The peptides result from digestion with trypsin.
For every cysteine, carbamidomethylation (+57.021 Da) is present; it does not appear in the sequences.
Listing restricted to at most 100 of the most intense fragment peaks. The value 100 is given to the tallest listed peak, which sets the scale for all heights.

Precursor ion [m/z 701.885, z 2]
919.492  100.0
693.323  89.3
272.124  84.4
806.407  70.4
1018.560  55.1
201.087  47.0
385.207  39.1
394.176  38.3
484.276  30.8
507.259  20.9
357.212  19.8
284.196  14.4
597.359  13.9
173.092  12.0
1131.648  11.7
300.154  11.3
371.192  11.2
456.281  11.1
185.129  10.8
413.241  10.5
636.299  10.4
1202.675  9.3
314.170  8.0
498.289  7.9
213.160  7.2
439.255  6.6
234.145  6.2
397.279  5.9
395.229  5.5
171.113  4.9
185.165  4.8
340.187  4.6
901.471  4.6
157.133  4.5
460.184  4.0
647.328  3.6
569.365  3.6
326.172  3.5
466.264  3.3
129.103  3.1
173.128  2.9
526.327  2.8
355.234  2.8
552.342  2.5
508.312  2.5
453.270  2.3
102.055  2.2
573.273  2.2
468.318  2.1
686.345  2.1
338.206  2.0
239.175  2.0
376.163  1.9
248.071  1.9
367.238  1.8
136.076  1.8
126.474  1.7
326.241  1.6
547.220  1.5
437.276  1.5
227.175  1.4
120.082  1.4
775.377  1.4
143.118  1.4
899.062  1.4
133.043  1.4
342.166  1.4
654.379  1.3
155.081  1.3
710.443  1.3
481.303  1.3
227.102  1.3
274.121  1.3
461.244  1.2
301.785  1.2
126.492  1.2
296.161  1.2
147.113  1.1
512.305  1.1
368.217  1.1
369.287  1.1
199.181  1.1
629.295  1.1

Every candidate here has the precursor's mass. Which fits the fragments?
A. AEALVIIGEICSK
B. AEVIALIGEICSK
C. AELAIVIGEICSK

Choice A, AEALVIIGEICSK.

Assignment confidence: 99%
Ions assigned: y(8) at 919.492, y(6) at 693.323, b(3) at 272.124, y(7) at 806.407, y(9) at 1018.560, b(2) at 201.087, b(4) at 385.207, y(3) at 394.176, b(5) at 484.276, y(4) at 507.259, a(4) at 357.212, internal ALV at 284.196, b(6) at 597.359, a(2) at 173.092, y(10) at 1131.648, internal IGE at 300.154, a(5) at 456.281, internal AL at 185.129, internal EALV at 413.241, y(5) at 636.299, y(11) at 1202.675, internal EAL at 314.170, internal LV at 213.160, y(2) at 234.145, internal ALVI at 397.279, internal IG at 171.113, internal LV-CO at 185.165, internal AL-CO at 157.133, internal GEIC at 460.184, a(6) at 569.365, b(5)-H2O at 466.264, y(1)-H2O at 129.103, imm E at 102.055, y(3)-H2O at 376.163, internal CS at 248.071, internal LVI at 326.241, internal II at 227.175, internal IG-CO at 143.118, imm C(cam) at 133.043, b(7) at 710.443, internal IC at 274.121, internal EAL-H2O at 296.161, y(1) at 147.113, internal II-CO at 199.181